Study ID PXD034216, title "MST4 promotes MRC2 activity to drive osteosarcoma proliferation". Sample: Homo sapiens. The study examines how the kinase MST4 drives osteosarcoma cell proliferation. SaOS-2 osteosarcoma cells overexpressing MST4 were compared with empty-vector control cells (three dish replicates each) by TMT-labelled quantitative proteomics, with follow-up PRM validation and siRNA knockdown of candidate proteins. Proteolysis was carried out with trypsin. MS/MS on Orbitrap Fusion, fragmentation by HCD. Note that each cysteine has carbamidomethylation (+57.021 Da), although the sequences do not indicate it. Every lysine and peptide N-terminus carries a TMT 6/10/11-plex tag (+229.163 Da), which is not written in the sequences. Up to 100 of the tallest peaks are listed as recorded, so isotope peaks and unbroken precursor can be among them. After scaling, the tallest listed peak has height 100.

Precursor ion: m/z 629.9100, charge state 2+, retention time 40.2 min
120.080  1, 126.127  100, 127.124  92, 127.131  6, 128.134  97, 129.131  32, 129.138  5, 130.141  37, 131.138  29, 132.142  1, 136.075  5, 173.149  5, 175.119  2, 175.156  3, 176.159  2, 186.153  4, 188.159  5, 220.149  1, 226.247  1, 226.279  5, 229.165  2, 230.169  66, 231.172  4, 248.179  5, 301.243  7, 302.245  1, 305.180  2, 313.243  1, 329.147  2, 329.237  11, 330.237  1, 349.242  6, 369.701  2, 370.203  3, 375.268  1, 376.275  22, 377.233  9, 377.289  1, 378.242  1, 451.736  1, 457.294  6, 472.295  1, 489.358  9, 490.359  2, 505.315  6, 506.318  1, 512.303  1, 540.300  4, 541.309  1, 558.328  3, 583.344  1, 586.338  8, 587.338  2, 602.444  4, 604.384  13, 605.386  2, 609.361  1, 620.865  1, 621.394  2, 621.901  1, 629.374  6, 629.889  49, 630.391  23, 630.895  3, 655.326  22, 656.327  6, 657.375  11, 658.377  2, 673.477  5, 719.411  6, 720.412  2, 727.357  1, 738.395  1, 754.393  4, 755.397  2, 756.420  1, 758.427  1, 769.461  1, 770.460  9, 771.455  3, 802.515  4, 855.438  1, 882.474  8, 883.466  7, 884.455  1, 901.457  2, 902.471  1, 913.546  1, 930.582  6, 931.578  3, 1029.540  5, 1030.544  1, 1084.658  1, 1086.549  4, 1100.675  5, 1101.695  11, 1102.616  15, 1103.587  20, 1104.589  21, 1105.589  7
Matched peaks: reporter 126.127 | reporter 127.124 | reporter 127.131 | reporter 128.134 | reporter 129.131 | reporter 129.138 | reporter 130.141 | reporter 131.138 | reporter isotope 132.142 | cleaved tag 230.169 | cleaved tag isotope 231.172 | a1 301.243 | a1 isotope 302.245 | int QEA 329.147 | b1 329.237 | b1 isotope 330.237 | y1 376.275 | b2 457.294 | y2 489.358 | y2 isotope 490.359 | b3 586.338 | b3 isotope 587.338 | y3 602.444 | p-NH3++ 621.394 | p-NH3++ isotope 621.901 | b4 657.375 | b4 isotope 658.377 | y4 673.477 | b5 770.460 | y5 802.515 | y6-NH3 913.546 | y6 930.582 | y6 isotope 931.578
Suggested sequence: VQEAILK
Chance of being right: 0.99
Runners-up: none in contention
Chemical formula: C52[13C]8H105N11[15N]2O15
Precursor error: -0.6 ppm
Matched intensity: 63%
Bonds covered: 6 of 6
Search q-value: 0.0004
Protein match: Zinc finger and BTB domain-containing protein 14 (ZBTB14, O43829)